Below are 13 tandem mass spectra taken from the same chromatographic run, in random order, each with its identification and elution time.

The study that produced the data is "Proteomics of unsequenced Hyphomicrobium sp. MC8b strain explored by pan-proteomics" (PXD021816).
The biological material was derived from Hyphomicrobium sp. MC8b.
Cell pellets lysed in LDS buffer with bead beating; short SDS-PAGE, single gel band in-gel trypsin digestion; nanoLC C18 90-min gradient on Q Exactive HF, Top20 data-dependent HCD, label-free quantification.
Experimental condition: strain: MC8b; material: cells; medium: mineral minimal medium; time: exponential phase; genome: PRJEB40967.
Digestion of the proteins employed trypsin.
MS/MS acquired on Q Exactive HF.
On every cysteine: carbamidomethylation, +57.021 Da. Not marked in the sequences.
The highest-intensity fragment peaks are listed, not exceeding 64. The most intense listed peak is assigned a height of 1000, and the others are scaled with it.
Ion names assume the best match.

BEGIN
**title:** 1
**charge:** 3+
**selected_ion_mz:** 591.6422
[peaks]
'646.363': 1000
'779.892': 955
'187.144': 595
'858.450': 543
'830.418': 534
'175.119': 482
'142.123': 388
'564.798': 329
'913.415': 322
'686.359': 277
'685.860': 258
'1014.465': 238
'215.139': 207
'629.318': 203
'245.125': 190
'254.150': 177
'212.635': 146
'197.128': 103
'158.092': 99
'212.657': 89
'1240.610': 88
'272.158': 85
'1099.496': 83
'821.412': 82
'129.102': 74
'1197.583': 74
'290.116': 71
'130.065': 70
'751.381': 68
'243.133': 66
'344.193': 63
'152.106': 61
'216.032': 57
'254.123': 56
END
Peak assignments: y1 = 175.119 | y5 = 646.363 | y7 = 858.450 | y9 2+ = 564.798 | y10 2+ = 629.318 | y11 2+ = 685.860 | y12 2+ = 751.381 | y13 2+ = 779.892 | y14 2+ = 830.418 | b2 = 215.139 | b3 = 272.158 | y1-NH3 = 158.092 | y2-NH3 = 245.125 | y3-NH3 = 344.193 | y10-NH3 = 1240.610 | y14-H2O 2+ = 821.412 | b2-H2O = 197.128 | b3-H2O = 254.150 | a2 = 187.144 | internal IE = 243.133 | internal TGM = 290.116 | y11 2+ isotope = 686.359
Candidate: ITGMIENRPDWVVSR
Chance of being right: 99%
Eluted at 54.2 min

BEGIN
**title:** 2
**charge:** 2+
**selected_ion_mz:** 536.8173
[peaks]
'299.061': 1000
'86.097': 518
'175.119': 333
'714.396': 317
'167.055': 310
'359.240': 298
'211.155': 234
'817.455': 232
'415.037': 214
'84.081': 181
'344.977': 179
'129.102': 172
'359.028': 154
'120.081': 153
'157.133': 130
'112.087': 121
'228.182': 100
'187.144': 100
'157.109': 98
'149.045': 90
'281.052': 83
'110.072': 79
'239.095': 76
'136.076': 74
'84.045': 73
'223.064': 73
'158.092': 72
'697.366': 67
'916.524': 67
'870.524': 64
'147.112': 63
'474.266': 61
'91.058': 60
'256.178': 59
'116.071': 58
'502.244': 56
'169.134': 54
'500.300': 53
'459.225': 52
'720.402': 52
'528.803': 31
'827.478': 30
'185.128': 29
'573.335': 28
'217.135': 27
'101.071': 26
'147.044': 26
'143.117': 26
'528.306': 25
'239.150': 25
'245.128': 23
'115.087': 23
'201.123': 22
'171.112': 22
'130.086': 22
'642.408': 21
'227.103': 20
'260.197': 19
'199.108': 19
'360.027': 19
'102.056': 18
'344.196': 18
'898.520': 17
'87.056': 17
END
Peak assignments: y1 = 175.119 | y3 = 359.240 | y4 = 474.266 | y5 = 573.335 | y6 = 720.402 | y7 = 817.455 | y8 = 916.524 | b2 = 256.178 | b4 = 500.300 | b6 = 714.396 | b7 = 827.478 | b8 = 898.520 | y1-H2O = 157.109 | y1-NH3 = 158.092 | b2-NH3 = 239.150 | b6-NH3 = 697.366 | a2 = 228.182 | a8 = 870.524 | parent-NH3 2+ = 528.306 | internal VPF = 344.196 | internal PFVD = 459.225 | imm. L/I = 86.097 | imm. R-NH3 = 112.087 | imm. F = 120.081 | parent-NH3 2+ isotope = 528.803
Candidate: RVPFVDLAR
Chance of being right: 99%
Eluted at 47.4 min

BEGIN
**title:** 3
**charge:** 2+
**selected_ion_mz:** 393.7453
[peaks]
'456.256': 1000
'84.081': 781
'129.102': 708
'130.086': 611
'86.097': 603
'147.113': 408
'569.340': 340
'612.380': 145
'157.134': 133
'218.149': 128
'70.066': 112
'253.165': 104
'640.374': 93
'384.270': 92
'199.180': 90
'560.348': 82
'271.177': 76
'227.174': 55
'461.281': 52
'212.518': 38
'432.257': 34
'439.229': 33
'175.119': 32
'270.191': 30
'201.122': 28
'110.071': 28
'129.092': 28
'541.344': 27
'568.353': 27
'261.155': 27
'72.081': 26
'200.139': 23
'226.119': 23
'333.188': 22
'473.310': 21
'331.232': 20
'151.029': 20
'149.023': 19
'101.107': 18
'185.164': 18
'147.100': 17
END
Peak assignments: y1 = 147.113 | y2 = 218.149 | y3 = 331.232 | b2 = 270.191 | b4 = 456.256 | b5 = 569.340 | b6 = 640.374 | y1-H2O = 129.102 | y1-NH3 = 130.086 | y2-H2O = 200.139 | y2-NH3 = 201.122 | b2-NH3 = 253.165 | b4-NH3 = 439.229 | a5 = 541.344 | a6 = 612.380 | imm. K-NH3 = 84.081 | imm. L/I = 86.097 | imm. K = 101.107
Candidate: LRADLAK
Chance of being right: 85%
Eluted at 12.4 min

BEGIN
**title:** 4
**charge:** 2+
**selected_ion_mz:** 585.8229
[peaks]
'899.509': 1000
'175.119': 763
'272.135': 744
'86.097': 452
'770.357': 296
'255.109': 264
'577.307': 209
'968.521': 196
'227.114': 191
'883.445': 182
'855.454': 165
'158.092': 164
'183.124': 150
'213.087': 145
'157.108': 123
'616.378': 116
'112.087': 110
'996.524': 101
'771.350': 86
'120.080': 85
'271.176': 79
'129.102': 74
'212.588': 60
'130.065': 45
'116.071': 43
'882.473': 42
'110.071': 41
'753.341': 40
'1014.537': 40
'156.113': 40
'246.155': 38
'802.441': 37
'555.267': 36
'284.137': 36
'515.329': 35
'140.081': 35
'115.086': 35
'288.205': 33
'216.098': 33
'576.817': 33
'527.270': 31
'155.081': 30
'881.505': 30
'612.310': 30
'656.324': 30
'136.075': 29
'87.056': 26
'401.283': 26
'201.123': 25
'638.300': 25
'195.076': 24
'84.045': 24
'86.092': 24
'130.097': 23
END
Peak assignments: y1 = 175.119 | y2 = 288.205 | y3 = 401.283 | y4 = 515.329 | y5 = 616.378 | y7 = 899.509 | y8 = 1014.537 | b2 = 272.135 | b4 = 555.267 | b6 = 770.357 | b7 = 883.445 | b8 = 996.524 | y1-H2O = 157.108 | y1-NH3 = 158.092 | y2-NH3 = 271.176 | y7-H2O = 881.505 | b2-NH3 = 255.109 | b5-H2O = 638.300 | a4 = 527.270 | parent-H2O 2+ = 576.817 | parent-NH3 2+ = 577.307 | internal DP = 213.087 | internal TN = 216.098 | internal PW = 284.137 | internal PWTNI = 612.310 | imm. L/I = 86.097 | imm. N = 87.056 | imm. R-NH3 = 112.087
Candidate: RDPWTNILR
Chance of being right: 99%
Eluted at 52.8 min

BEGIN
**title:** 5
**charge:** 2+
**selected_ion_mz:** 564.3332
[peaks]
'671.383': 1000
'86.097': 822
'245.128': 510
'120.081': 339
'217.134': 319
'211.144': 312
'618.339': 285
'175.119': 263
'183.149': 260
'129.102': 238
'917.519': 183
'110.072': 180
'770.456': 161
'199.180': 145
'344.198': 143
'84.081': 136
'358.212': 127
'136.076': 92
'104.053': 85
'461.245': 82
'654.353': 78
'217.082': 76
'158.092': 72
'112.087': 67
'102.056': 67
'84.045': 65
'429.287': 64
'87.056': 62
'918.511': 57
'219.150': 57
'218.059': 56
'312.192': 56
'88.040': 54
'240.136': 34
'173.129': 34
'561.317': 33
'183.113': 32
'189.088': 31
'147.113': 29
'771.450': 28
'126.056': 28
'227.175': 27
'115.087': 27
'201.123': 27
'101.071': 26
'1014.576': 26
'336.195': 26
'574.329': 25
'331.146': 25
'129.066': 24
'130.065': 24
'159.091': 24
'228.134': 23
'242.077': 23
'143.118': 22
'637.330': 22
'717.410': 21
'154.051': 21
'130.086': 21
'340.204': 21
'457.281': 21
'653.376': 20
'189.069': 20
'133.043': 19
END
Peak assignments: y1 = 175.119 | y4 = 461.245 | y5 = 574.329 | y6 = 671.383 | y6 2+ = 336.195 | y7 = 770.456 | y8 = 917.519 | y9 = 1014.576 | b2 = 211.144 | b3 = 358.212 | b4 = 457.281 | y1-NH3 = 158.092 | y6-H2O = 653.376 | y6-NH3 = 654.353 | b3-H2O = 340.204 | a2 = 183.149 | a4 = 429.287 | internal PF-CO = 217.134 | internal PF = 245.128 | internal PLT = 312.192 | internal PFV = 344.198 | imm. L/I = 86.097 | imm. N = 87.056 | imm. R-NH3 = 112.087 | imm. F = 120.081
Candidate: LPFVPLTANR
Chance of being right: 99%
Eluted at 68.0 min

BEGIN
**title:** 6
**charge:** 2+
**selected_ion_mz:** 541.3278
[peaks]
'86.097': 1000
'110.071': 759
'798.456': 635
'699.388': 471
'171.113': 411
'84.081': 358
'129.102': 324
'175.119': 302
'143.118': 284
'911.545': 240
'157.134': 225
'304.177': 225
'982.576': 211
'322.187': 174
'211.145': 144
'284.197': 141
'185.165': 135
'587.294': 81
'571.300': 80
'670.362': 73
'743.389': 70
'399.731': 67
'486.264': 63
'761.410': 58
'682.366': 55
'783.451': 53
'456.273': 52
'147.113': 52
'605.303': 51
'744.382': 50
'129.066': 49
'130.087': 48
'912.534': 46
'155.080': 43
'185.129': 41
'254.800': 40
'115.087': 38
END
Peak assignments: y1 = 147.113 | y5 = 486.264 | y7 = 699.388 | y8 = 798.456 | y8 2+ = 399.731 | y9 = 911.545 | y9 2+ = 456.273 | y10 = 982.576 | b2 = 171.113 | b3 = 284.197 | y1-H2O = 129.102 | y1-NH3 = 130.087 | y7-NH3 = 682.366 | a2 = 143.118 | internal AG = 129.066 | internal AI-CO = 157.134 | internal AI = 185.129 | imm. K-NH3 = 84.081 | imm. L/I = 86.097
Candidate: VAIVGRPNAGK
Chance of being right: 99%
Eluted at 15.8 min

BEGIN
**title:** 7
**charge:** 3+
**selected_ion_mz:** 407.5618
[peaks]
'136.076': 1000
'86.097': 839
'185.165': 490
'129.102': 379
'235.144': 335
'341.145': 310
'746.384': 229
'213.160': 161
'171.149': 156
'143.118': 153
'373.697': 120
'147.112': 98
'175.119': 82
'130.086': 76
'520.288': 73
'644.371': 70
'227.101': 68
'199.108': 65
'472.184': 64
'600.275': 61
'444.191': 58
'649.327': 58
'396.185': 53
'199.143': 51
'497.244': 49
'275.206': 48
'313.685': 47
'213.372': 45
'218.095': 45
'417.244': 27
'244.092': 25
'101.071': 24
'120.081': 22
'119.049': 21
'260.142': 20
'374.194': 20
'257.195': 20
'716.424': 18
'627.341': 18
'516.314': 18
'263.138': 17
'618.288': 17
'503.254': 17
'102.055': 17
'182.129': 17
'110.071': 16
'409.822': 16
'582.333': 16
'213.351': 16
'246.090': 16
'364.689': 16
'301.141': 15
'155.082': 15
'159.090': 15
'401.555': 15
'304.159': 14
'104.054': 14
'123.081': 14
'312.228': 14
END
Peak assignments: y1 = 147.112 | y2 = 275.206 | y4 = 520.288 | y5 = 649.327 | y6 = 746.384 | y6 2+ = 373.697 | b2 = 213.160 | b3 = 312.228 | y1-H2O = 129.102 | y1-NH3 = 130.086 | y2-H2O = 257.195 | y6-H2O 2+ = 364.689 | a2 = 185.165 | parent-H2O 3+ = 401.555 | internal VV-CO = 171.149 | internal PE-CO = 199.108 | internal VV = 199.143 | internal NM-CO = 218.095 | internal PE = 227.101 | internal VY-CO = 235.144 | internal EN = 244.092 | internal NM = 246.090 | internal MK = 260.142 | internal VY = 263.138 | internal PEN = 341.145 | internal PENM = 472.184 | imm. L/I = 86.097 | imm. E = 102.055 | imm. M = 104.054 | imm. Y = 136.076
Candidate: LVVYPENMKK
Chance of being right: 99%
Eluted at 29.5 min

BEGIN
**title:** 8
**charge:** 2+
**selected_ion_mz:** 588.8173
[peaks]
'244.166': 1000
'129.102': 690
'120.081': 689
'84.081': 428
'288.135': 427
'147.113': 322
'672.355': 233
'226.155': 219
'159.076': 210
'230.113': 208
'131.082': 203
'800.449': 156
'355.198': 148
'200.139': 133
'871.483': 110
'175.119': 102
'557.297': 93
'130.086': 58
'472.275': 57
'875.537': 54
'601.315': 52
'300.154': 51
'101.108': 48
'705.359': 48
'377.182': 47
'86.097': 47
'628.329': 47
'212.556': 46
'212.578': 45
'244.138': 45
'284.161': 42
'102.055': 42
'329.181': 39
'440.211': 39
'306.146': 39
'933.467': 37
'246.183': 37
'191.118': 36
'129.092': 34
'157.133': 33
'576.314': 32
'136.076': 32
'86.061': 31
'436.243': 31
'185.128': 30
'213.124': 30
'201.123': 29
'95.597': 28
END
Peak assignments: y1 = 147.113 | y2 = 244.166 | y4 = 472.275 | y5 = 601.315 | y6 = 672.355 | y7 = 800.449 | y8 = 871.483 | y8 2+ = 436.243 | b2 = 159.076 | b3 = 306.146 | b4 = 377.182 | b6 = 576.314 | b7 = 705.359 | b9 = 933.467 | y1-H2O = 129.102 | y1-NH3 = 130.086 | y2-H2O = 226.155 | y3-H2O = 355.198 | b3-H2O = 288.135 | b5-H2O 2+ = 244.138 | a2 = 131.082 | internal AK = 200.139 | internal AEV = 300.154 | internal KAE = 329.181 | imm. K-NH3 = 84.081 | imm. K = 101.108 | imm. E = 102.055 | imm. F = 120.081
Candidate: GTFAKAEVEPK
Chance of being right: 99%
Eluted at 18.0 min

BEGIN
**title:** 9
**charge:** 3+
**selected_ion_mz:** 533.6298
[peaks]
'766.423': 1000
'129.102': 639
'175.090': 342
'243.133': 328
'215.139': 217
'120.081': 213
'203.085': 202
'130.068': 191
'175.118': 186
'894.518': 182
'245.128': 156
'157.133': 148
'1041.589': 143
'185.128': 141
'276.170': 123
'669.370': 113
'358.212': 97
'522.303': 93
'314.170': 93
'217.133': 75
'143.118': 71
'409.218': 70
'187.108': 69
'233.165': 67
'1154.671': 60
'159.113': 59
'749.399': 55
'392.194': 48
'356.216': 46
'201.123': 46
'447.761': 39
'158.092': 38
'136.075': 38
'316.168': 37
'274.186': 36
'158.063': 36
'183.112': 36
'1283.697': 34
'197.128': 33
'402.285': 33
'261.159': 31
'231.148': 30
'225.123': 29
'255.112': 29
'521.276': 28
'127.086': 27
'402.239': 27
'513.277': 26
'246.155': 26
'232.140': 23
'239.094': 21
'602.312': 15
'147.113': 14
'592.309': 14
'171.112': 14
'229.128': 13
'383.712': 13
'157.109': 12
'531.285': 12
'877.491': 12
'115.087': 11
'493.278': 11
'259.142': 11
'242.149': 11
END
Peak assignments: y1 = 175.118 | y2 = 246.155 | y3 = 409.218 | y4 = 522.303 | y5 = 669.370 | y6 = 766.423 | y6 2+ = 383.712 | y7 = 894.518 | y7 2+ = 447.761 | y8 = 1041.589 | y9 = 1154.671 | y10 = 1283.697 | b2 = 203.085 | b3 = 316.168 | y1-H2O = 157.109 | y1-NH3 = 158.092 | y2-NH3 = 229.128 | y3-NH3 = 392.194 | y6-NH3 = 749.399 | y7-NH3 = 877.491 | a2 = 175.090 | internal AL-CO = 157.133 | internal AL = 185.128 | internal LE-CO = 215.139 | internal PF-CO = 217.133 | internal LE-H2O = 225.123 | internal LF-CO = 233.165 | internal LE = 243.133 | internal PF = 245.128 | internal LF = 261.159 | internal FK = 276.170 | internal ALE = 314.170 | internal LEL = 356.216 | internal PFI = 358.212 | internal PFIY = 521.276 | internal PFIYA = 592.309 | imm. F = 120.081 | imm. Y = 136.075
Candidate: MALELFKPFIYAR
Chance of being right: 99%
Eluted at 80.5 min

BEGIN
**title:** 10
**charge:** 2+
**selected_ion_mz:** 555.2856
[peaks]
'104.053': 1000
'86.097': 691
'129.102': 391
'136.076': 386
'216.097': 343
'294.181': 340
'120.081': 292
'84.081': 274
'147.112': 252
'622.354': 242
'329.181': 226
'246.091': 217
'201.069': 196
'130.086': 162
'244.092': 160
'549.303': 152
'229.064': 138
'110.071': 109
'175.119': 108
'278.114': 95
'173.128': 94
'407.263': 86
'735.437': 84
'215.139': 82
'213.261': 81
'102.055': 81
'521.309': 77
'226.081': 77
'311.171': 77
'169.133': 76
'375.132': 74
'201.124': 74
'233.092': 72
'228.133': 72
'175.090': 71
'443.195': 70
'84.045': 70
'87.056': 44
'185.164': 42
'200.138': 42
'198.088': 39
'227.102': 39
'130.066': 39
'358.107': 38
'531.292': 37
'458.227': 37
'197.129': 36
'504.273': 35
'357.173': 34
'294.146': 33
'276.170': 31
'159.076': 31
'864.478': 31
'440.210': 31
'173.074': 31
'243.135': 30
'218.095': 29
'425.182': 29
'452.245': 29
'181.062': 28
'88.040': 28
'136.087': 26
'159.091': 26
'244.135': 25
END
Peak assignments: y1 = 147.112 | y2 = 294.181 | y3 = 407.263 | y4 = 521.309 | y5 = 622.354 | y6 = 735.437 | y7 = 864.478 | b2 = 246.091 | b3 = 375.132 | y1-H2O = 129.102 | y1-NH3 = 130.086 | y2-H2O = 276.170 | y4-NH3 = 504.273 | b2-NH3 = 229.064 | b3-NH3 = 358.107 | a2 = 218.095 | internal IT-H2O = 197.129 | internal TN-H2O = 198.088 | internal NI-CO = 200.138 | internal IT = 215.139 | internal TN = 216.097 | internal NE-H2O = 226.081 | internal NI = 228.133 | internal EI = 243.135 | internal NE = 244.092 | internal ITN-H2O = 311.171 | internal ITN = 329.181 | internal NEI = 357.173 | imm. E-H2O = 84.045 | imm. K-NH3 = 84.081 | imm. L/I = 86.097 | imm. N = 87.056 | imm. E = 102.055 | imm. M = 104.053 | imm. F = 120.081
Candidate: MNEITNIFK
Chance of being right: 99%
Eluted at 63.6 min

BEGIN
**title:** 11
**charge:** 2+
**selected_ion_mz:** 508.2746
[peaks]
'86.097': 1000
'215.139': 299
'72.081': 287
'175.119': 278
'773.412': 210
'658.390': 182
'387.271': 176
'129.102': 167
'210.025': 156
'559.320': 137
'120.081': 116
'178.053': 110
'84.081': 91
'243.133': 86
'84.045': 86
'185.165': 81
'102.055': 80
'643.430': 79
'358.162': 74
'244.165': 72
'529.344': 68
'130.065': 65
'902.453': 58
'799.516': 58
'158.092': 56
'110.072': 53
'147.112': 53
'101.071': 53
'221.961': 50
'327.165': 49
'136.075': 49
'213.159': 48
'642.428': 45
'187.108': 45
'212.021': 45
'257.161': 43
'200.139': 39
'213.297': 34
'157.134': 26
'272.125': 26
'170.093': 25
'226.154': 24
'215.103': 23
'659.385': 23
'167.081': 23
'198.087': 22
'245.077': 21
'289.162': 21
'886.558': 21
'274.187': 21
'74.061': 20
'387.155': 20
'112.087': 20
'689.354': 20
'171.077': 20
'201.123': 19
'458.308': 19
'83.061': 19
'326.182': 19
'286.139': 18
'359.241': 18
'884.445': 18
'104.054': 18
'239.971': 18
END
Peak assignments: y1 = 175.119 | y2 = 274.187 | y3 = 387.271 | y5 = 559.320 | y6 = 658.390 | y7 = 773.412 | y8 = 902.453 | b2 = 243.133 | b3 = 358.162 | y1-NH3 = 158.092 | y2-NH3 = 257.161 | y8-H2O = 884.445 | a2 = 215.139 | internal LV-CO = 185.165 | internal DV-CO = 187.108 | internal LV = 213.159 | internal DV = 215.103 | internal ED = 245.077 | internal DVG = 272.125 | internal GDL = 286.139 | imm. V = 72.081 | imm. E-H2O = 84.045 | imm. L/I = 86.097 | imm. E = 102.055 | imm. R-NH3 = 112.087
Candidate: LEDVGDLVR
Chance of being right: 99%
Eluted at 52.3 min

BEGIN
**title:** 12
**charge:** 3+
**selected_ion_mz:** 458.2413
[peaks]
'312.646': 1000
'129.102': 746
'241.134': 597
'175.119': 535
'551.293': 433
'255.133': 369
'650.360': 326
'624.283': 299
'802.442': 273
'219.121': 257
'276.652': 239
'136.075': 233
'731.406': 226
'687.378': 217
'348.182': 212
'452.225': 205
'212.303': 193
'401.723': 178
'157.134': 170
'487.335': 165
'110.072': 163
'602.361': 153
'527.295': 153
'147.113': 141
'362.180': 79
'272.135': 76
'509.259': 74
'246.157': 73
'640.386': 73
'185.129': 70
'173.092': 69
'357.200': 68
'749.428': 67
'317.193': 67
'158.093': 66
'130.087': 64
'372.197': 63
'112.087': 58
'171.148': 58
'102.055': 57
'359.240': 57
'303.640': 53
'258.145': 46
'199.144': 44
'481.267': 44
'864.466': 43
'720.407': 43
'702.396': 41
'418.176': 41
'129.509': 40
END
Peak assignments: y1 = 175.119 | y3 = 452.225 | y4 = 551.293 | y5 = 650.360 | y6 = 749.428 | y7 = 864.466 | b3 2+ = 158.093 | b4 = 372.197 | b5 = 509.259 | b5 2+ = 255.133 | b6 = 624.283 | b6 2+ = 312.646 | b7 2+ = 362.180 | y2-NH3 = 272.135 | b6-H2O 2+ = 303.640 | internal VV-CO = 171.148 | internal VV = 199.144 | imm. H = 110.072 | imm. R-NH3 = 112.087 | imm. Y = 136.075
Candidate: TRGGHDVVVYNR
Chance of being right: 99%
Eluted at 11.9 min

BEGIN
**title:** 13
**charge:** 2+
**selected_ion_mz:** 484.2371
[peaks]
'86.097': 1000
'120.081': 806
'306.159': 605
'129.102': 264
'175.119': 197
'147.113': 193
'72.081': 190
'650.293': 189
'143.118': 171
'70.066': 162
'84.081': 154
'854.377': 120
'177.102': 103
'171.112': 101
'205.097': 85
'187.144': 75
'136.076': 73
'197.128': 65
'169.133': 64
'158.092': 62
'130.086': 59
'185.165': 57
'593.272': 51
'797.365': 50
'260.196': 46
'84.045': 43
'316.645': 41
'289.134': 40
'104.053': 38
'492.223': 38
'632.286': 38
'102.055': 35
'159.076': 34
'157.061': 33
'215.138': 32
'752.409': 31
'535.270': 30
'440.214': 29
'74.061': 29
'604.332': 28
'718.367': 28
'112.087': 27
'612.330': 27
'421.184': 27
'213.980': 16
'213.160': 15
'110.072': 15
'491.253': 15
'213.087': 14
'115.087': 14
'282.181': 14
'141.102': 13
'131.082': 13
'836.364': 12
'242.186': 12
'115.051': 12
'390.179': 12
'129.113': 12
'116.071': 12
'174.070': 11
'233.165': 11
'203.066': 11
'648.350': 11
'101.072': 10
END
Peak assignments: y1 = 175.119 | y2 = 306.159 | y4 = 492.223 | y5 = 593.272 | y6 = 650.293 | y7 = 797.365 | y8 = 854.377 | b2 = 171.112 | y1-NH3 = 158.092 | y2-NH3 = 289.134 | y6-H2O = 632.286 | y6-H2O 2+ = 316.645 | y7-H2O 2+ = 390.179 | y8-H2O = 836.364 | a2 = 143.118 | internal GT-CO = 131.082 | internal GT = 159.076 | internal GF-CO = 177.102 | internal GF = 205.097 | imm. T = 74.061 | imm. E-H2O = 84.045 | imm. L/I = 86.097 | imm. E = 102.055 | imm. M = 104.053 | imm. R-NH3 = 112.087 | imm. F = 120.081 | imm. R = 129.113
Candidate: LGFGTGEMR
Chance of being right: 99%
Eluted at 45.9 min